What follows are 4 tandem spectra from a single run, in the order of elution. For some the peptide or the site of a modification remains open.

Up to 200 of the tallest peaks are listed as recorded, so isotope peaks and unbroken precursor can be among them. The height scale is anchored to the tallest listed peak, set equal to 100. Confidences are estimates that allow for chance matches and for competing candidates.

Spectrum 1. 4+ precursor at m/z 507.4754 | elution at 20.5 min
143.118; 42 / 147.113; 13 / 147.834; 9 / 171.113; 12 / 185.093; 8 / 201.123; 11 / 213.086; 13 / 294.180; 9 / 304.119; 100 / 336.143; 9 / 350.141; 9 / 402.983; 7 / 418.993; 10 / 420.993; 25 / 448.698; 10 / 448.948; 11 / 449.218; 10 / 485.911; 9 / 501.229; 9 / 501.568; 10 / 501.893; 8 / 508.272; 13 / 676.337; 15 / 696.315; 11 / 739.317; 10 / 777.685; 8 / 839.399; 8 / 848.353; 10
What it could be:
1. GIPDGYEHM(ox)NGYGSHTFK with an M+1 precursor [favoured]
Assignments: [(143.118, "a(2)"), (147.113, "y(1)"), (171.113, "b(2)"), (294.180, "y(2)"), (676.337, "y(6)"), (839.399, "y(7)")]

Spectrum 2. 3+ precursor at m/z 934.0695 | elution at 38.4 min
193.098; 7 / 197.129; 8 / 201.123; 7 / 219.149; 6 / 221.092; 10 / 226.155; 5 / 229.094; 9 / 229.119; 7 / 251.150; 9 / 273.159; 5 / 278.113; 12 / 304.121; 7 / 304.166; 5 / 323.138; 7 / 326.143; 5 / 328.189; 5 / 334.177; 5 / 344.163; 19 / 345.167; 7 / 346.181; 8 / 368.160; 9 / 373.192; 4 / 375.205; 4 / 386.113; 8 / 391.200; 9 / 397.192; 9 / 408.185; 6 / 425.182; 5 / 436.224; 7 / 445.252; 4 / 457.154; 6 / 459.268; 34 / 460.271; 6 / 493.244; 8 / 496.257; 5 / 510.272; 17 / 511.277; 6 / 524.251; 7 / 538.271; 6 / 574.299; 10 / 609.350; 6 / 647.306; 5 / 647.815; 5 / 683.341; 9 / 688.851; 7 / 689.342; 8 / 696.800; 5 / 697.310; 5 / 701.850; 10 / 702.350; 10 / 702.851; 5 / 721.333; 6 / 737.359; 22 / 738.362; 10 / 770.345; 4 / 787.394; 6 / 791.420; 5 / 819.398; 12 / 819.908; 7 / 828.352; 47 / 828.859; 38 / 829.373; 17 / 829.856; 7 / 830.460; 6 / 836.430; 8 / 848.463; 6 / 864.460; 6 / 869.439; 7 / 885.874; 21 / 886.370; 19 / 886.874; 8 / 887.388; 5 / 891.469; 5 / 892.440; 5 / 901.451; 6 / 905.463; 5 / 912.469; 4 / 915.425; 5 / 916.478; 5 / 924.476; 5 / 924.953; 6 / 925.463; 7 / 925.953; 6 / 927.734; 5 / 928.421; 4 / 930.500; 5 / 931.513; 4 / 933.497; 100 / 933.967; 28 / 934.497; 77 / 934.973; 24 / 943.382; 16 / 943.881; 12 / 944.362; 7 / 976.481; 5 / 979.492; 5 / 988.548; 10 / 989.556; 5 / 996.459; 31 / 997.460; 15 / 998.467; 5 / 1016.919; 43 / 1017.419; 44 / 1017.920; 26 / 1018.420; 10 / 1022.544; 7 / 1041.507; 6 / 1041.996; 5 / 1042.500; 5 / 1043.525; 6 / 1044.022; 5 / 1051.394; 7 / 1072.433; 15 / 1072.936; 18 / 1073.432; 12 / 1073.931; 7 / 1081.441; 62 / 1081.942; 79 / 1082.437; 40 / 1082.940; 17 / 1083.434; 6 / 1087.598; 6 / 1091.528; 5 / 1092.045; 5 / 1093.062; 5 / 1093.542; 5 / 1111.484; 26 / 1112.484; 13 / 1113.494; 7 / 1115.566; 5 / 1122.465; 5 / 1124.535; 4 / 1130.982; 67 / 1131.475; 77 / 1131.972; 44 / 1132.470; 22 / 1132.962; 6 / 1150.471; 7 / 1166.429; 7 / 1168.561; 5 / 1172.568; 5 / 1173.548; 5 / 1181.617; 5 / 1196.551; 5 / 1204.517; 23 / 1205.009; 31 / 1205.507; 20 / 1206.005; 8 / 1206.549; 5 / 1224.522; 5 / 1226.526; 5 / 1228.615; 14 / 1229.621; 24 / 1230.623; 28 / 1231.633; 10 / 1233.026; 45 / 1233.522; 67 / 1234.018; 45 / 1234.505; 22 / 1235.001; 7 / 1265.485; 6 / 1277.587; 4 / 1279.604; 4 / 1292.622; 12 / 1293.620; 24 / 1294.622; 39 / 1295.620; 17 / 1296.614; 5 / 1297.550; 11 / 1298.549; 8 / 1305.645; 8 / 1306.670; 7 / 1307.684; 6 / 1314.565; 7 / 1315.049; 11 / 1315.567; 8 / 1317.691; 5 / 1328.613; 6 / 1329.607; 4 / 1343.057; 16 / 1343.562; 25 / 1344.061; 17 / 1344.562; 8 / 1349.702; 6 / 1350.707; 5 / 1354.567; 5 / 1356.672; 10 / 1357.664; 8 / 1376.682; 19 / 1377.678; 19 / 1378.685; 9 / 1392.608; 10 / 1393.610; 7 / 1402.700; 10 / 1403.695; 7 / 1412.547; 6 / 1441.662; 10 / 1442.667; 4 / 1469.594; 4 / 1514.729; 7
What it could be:
1. LGYGFVEFDDSRDADDC(cam)VYDLNGR with an M+2 precursor [secure]
Elemental formula: C120H172N32O44S
Order not fixed by the main ion series: S11-R12, N22-R24
Assignments: [(193.098, "int(GY-CO)"), (201.123, "int(VE-CO)"), (221.092, "int(GY)"), (229.119, "int(VE)"), (278.113, "int(GYG)"), (304.166, "int(GFV)"), (334.177, "b(3)"), (346.181, "y(3)"), (368.160, "int(YGF)"), (373.192, "b(4)-H2O"), (391.200, "b(4)"), (425.182, "int(GYGF)"), (459.268, "y(4)"), (460.271, "y(4) iso1"), (510.272, "a(5)"), (511.277, "a(5) iso1"), (538.271, "b(5)"), (574.299, "y(5)"), (737.359, "y(6)"), (738.362, "y(6) iso1"), (819.398, "y(7)-NH3"), (828.352, "y(14)(2+)"), (828.859, "y(14)(2+) iso1"), (836.430, "y(7)"), (885.874, "y(15)(2+)"), (886.370, "y(15)(2+) iso1"), (886.874, "y(15)(2+) iso2"), (927.734, "prec-NH3(3+)"), (943.382, "y(16)(2+)"), (943.881, "y(16)(2+) iso1"), (996.459, "y(8)"), (997.460, "y(8) iso1"), (998.467, "y(8) iso2"), (1016.919, "y(17)(2+)"), (1017.419, "y(17)(2+) iso1"), (1017.920, "y(17)(2+) iso2"), (1018.420, "y(17)(2+) iso3"), (1072.433, "y(18)-H2O(2+)"), (1072.936, "y(18)-H2O(2+) iso1"), (1073.432, "y(18)-H2O(2+) iso2"), (1073.931, "y(18)-H2O(2+) iso3"), (1081.441, "y(18)(2+)"), (1081.942, "y(18)(2+) iso1"), (1082.437, "y(18)(2+) iso2"), (1082.940, "y(18)(2+) iso3"), (1111.484, "y(9)"), (1112.484, "y(9) iso1"), (1113.494, "y(9) iso2"), (1122.465, "y(19)-NH3(2+)"), (1130.982, "y(19)(2+)"), (1131.475, "y(19)(2+) iso1"), (1131.972, "y(19)(2+) iso2"), (1132.470, "y(19)(2+) iso3"), (1204.517, "y(20)(2+)"), (1205.009, "y(20)(2+) iso1"), (1205.507, "y(20)(2+) iso2"), (1206.005, "y(20)(2+) iso3"), (1224.522, "y(21)-NH3(2+)"), (1226.526, "y(10)"), (1233.026, "y(21)(2+)"), (1233.522, "y(21)(2+) iso1"), (1234.018, "y(21)(2+) iso2"), (1297.550, "y(11)"), (1298.549, "y(11) iso1"), (1314.565, "y(22)(2+)"), (1343.057, "y(23)(2+)"), (1343.562, "y(23)(2+) iso1"), (1344.061, "y(23)(2+) iso2"), (1344.562, "y(23)(2+) iso3"), (1412.547, "y(12)")]

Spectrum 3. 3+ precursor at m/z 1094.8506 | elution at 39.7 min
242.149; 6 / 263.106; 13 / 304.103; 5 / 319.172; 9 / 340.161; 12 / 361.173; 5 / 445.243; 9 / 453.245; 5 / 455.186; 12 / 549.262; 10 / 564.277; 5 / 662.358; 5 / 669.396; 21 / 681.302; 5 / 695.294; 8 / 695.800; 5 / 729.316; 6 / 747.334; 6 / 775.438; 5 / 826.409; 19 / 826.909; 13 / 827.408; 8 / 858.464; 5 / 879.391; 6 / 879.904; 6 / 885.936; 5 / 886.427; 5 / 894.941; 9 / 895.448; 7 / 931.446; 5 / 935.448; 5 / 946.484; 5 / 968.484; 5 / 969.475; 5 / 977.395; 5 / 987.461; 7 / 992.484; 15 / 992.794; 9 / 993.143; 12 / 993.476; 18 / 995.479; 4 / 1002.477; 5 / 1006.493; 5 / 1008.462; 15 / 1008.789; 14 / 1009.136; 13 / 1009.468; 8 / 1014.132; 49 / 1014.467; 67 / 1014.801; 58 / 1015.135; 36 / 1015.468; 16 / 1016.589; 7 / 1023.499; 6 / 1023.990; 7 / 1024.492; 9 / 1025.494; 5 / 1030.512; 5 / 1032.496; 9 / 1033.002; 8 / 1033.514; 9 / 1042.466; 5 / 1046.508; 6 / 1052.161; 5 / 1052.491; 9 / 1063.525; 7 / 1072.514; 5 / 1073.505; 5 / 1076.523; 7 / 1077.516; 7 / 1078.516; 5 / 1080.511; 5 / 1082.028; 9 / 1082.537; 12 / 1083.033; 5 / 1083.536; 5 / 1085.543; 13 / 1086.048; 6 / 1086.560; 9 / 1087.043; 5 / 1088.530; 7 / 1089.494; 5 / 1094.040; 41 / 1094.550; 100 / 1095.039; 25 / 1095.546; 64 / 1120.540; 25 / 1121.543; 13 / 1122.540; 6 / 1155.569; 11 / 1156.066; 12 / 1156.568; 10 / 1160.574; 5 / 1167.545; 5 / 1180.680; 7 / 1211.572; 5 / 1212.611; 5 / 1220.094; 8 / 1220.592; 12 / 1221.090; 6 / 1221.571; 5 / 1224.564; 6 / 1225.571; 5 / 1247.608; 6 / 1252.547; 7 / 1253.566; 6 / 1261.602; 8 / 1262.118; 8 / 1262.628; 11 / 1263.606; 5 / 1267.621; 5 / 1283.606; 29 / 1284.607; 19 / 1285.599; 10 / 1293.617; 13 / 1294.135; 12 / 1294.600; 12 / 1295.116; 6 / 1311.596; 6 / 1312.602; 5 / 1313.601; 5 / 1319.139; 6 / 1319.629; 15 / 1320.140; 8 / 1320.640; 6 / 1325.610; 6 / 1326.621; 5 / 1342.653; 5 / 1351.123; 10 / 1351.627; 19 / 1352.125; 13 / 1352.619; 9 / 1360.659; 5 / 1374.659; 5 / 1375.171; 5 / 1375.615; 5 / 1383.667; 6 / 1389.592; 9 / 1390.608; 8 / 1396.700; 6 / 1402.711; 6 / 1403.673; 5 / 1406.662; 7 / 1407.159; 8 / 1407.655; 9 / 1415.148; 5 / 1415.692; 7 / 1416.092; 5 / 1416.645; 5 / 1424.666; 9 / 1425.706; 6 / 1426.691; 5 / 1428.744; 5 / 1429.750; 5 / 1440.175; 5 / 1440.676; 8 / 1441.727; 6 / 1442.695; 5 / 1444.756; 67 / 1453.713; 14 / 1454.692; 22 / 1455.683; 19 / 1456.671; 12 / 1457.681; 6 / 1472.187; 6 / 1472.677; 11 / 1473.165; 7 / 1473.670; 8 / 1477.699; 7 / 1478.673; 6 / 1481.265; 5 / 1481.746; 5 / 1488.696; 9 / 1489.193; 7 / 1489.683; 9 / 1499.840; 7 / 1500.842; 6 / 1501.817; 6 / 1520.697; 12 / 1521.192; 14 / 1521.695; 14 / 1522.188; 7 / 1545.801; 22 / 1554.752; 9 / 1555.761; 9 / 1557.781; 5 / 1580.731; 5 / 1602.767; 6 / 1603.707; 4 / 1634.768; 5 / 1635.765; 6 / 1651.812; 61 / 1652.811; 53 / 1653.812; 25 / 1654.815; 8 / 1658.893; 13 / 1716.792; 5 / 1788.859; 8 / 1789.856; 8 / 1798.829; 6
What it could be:
1. AGLPNQDM(ox)EFVQFHPTGIYGAGC(cam)LITEGSR with an M+1 precursor [secure]
Elemental formula: C143H217N39O46S2
Order not fixed by the main ion series: A1-L3, T26-E27, G28-R30
Assignments: [(242.149, "b(3)"), (319.172, "y(3)"), (340.161, "int(PNQ)"), (453.245, "b(5)"), (455.186, "int(PNQD)"), (549.262, "y(5)"), (564.277, "b(6)-NH3"), (662.358, "y(6)"), (775.438, "y(7)"), (826.409, "y(16)(2+)"), (826.909, "y(16)(2+) iso1"), (827.408, "y(16)(2+) iso2"), (885.936, "y(17)-H2O(2+)"), (894.941, "y(17)(2+)"), (895.448, "y(17)(2+) iso1"), (935.448, "y(8)"), (968.484, "y(18)(2+)"), (992.484, "y(9)"), (1014.132, "y(27)(3+)"), (1014.467, "y(27)(3+) iso1"), (1014.801, "y(27)(3+) iso2"), (1015.135, "y(27)(3+) iso3"), (1023.499, "y(19)-H2O(2+)"), (1032.496, "y(19)(2+)"), (1033.002, "y(19)(2+) iso1"), (1046.508, "y(10)-NH3"), (1063.525, "y(10)"), (1072.514, "b(19)-H2O(2+)"), (1082.028, "y(20)(2+)"), (1082.537, "y(20)(2+) iso1"), (1083.033, "y(20)(2+) iso2"), (1083.536, "y(20)(2+) iso3"), (1088.530, "prec-H2O(3+)"), (1120.540, "y(11)"), (1121.543, "y(11) iso1"), (1122.540, "y(11) iso2"), (1155.569, "y(21)(2+)"), (1156.066, "y(21)(2+) iso1"), (1156.568, "y(21)(2+) iso2"), (1211.572, "y(22)-NH3(2+)"), (1220.094, "y(22)(2+)"), (1220.592, "y(22)(2+) iso1"), (1221.090, "y(22)(2+) iso2"), (1261.602, "y(23)-CH4SO(2+)"), (1283.606, "y(12)"), (1284.607, "y(12) iso1"), (1293.617, "y(23)(2+)"), (1351.123, "y(24)(2+)"), (1351.627, "y(24)(2+) iso1"), (1352.125, "y(24)(2+) iso2"), (1352.619, "y(24)(2+) iso3"), (1396.700, "y(13)"), (1406.662, "y(25)-NH3(2+)"), (1407.159, "y(25)-NH3(2+) iso1"), (1407.655, "y(25)-NH3(2+) iso2"), (1415.148, "y(25)(2+)"), (1440.175, "y(26)-CH4SO(2+)"), (1440.676, "y(26)-CH4SO(2+) iso1"), (1453.713, "y(14)"), (1472.187, "y(26)(2+)"), (1472.677, "y(26)(2+) iso1"), (1488.696, "y(27)-CH4SO(2+)"), (1489.193, "y(27)-CH4SO(2+) iso1"), (1489.683, "y(27)-CH4SO(2+) iso2"), (1520.697, "y(27)(2+)"), (1521.192, "y(27)(2+) iso1"), (1521.695, "y(27)(2+) iso2"), (1522.188, "y(27)(2+) iso3"), (1554.752, "y(15)"), (1555.761, "y(15) iso1"), (1634.768, "y(16)-NH3"), (1635.765, "y(16)-NH3 iso1"), (1651.812, "y(16)"), (1652.811, "y(16) iso1"), (1653.812, "y(16) iso2"), (1654.815, "y(16) iso3"), (1788.859, "y(17)"), (1789.856, "y(17) iso1")]

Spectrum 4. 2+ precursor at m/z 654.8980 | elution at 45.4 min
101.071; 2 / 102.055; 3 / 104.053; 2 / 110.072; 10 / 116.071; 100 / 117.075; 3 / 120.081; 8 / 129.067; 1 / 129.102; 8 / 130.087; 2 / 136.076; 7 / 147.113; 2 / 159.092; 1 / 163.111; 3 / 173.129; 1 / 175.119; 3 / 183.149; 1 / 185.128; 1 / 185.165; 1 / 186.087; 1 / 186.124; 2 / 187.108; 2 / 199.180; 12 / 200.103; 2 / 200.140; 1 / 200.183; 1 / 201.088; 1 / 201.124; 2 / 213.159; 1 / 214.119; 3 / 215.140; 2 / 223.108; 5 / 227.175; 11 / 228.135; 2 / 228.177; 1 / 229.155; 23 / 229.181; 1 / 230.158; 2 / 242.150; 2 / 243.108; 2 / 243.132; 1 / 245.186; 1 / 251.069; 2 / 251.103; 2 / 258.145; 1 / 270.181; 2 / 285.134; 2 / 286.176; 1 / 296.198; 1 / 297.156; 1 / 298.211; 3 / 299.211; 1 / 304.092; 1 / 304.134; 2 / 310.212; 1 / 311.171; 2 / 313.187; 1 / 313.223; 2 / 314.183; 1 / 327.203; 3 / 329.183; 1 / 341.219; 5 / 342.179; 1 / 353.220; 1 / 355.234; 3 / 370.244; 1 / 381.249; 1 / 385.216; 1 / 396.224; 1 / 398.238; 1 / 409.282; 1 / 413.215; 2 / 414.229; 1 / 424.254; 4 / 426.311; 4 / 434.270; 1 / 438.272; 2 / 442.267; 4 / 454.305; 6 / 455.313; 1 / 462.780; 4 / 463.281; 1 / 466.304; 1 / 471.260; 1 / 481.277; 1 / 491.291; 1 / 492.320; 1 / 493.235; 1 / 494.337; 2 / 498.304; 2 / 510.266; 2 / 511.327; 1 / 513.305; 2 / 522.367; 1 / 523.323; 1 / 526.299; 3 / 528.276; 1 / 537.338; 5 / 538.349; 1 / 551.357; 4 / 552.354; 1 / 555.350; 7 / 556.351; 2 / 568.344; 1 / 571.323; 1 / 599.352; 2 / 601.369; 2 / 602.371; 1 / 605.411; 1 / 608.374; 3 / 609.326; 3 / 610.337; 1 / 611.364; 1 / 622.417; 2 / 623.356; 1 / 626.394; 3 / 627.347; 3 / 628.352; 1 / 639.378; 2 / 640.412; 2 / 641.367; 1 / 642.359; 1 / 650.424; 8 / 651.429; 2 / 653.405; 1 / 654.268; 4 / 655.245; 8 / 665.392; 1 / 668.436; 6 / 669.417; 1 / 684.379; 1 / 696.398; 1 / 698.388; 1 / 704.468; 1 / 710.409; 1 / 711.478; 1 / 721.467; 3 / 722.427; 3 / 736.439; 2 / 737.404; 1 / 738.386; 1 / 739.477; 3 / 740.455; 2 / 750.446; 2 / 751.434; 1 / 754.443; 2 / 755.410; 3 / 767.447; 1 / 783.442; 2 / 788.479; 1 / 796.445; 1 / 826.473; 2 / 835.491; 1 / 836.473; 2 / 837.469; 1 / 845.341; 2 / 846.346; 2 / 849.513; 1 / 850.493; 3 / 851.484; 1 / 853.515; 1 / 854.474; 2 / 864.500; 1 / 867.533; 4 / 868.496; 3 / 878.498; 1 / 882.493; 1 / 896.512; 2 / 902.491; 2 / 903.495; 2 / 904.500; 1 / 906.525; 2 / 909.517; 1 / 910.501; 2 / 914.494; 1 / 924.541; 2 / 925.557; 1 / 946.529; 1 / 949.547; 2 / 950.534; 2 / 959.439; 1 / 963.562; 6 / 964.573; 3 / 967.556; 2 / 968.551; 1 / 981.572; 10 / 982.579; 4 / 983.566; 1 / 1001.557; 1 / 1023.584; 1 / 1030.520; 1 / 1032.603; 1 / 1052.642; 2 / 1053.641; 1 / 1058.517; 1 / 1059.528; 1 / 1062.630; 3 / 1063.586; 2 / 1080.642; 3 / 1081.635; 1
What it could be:
1. LLAGVTIAQGGVLP [secure]
Elemental formula: C60H105N15O17
Termini: one end was not made by the enzyme
Order not fixed by the main ion series: none
Assignments: [(101.071, "imm Q"), (116.071, "y(1)"), (117.075, "y(1) iso1"), (129.067, "int(AG)"), (173.129, "int(VT-CO)"), (185.128, "int(LA)"), (185.165, "int(VL-CO)"), (186.087, "int(QG)"), (199.180, "a(2)"), (200.103, "int(AQ)"), (200.183, "a(2) iso1"), (201.124, "int(VT)"), (213.159, "int(VL)"), (214.119, "int(GGV)"), (215.140, "int(TI)"), (227.175, "b(2)"), (228.135, "int(AGV)"), (228.177, "b(2) iso1"), (229.155, "y(2)"), (230.158, "y(2) iso1"), (242.150, "int(LAG)"), (243.108, "int(QGG)"), (258.145, "int(GVT)"), (270.181, "int(GVL)"), (286.176, "int(TIA)"), (298.211, "b(3)"), (310.212, "y(3)-H2O"), (313.187, "int(IAQ)"), (327.203, "int(GGVL)"), (329.183, "int(AGVT)"), (341.219, "int(LAGV)"), (342.179, "int(QGGV)"), (355.234, "b(4)"), (426.311, "a(5)"), (442.267, "y(5)"), (454.305, "b(5)"), (455.313, "b(5) iso1"), (537.338, "b(6)-H2O"), (555.350, "b(6)"), (556.351, "b(6) iso1"), (641.367, "y(7)"), (650.424, "b(7)-H2O"), (651.429, "b(7)-H2O iso1"), (668.436, "b(7)"), (711.478, "a(8)"), (721.467, "b(8)-H2O"), (739.477, "b(8)"), (754.443, "y(8)"), (849.513, "b(9)-H2O"), (867.533, "b(9)"), (963.562, "b(11)-H2O"), (964.573, "b(11)-H2O iso1"), (981.572, "b(11)"), (982.579, "b(11) iso1"), (1052.642, "a(12)"), (1053.641, "a(12) iso1"), (1062.630, "b(12)-H2O"), (1080.642, "b(12)")]

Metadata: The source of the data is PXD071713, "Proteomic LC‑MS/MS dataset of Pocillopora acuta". Sample from Pocillopora acuta. The proteins underwent trypsin digestion. The measurements used Q Exactive HF as the mass spectrometer and HCD for fragmentation.